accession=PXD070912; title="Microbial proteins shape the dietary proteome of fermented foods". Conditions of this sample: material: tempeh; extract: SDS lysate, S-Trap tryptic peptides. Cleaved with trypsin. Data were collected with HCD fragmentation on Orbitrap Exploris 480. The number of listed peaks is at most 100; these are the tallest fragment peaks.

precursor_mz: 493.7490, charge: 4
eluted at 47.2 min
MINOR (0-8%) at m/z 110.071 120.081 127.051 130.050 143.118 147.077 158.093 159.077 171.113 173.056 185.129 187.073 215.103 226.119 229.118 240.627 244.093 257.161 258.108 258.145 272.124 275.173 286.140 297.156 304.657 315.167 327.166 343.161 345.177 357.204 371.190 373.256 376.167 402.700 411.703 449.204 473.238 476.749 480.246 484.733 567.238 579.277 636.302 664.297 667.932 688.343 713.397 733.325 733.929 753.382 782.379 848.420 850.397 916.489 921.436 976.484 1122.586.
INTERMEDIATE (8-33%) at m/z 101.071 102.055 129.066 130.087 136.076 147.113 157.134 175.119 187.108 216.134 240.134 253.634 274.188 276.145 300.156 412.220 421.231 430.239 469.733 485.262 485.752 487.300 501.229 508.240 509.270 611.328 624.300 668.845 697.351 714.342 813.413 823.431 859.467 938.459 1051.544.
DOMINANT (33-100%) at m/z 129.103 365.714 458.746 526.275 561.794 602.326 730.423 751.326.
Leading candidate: YLHHRGSSIAVNATTGC(cam)K (90%)
PTMs: carbamidomethylation on C17; Calculated mass: 1970.9745 Da; Mass error: -3.8 ppm; Bonds covered: 6 of 17; Observed mass: 1970.967 Da
Assignments: {"immonium H": 110.07, "y1-H2O+": 129.10, "y1-NH3+": 130.09, "immonium Y": 136.08, "y1+": 147.11, "b8++": 469.73, "b9++": 526.28, "b10++": 561.79, "b11-H2O++": 602.33, "b11++": 611.33, "y13-H2O++": 624.30, "y7-H2O+": 733.33, "y16++": 848.42, "b8+": 938.46, "b9+": 1051.54, "b10+": 1122.59}
Likely interfering peptide: SKEYAGDVALNAKDYAQK (4+), giving b2+ 216.13, y2+ 275.17, b3+ 345.18, b4+ 508.24, y4+ 509.27, b5+ 579.28, b6+ 636.30, b7+ 751.33, y7+ 823.43, b8+ 850.40, b9+ 921.44